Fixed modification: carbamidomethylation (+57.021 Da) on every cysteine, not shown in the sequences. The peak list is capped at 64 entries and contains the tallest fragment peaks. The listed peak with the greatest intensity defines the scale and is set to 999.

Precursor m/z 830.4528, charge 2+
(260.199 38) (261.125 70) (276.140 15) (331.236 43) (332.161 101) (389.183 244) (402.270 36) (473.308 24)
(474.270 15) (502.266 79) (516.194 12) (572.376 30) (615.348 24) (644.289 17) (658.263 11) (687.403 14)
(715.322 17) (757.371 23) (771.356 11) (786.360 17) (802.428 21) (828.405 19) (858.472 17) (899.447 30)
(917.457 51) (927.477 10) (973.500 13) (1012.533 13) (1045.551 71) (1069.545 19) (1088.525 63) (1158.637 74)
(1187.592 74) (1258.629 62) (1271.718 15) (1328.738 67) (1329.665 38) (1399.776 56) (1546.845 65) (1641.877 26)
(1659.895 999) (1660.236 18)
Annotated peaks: none
Suggested sequence: none found
Precursor neutral mass: 1658.891 Da

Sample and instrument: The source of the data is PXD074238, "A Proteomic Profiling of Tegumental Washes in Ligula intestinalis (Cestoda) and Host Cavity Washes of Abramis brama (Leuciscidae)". Recorded for this sample: extract: PBS wash with protease inhibitors. Protease for the digest: trypsin. Mass spectrometer used: timsTOF Pro.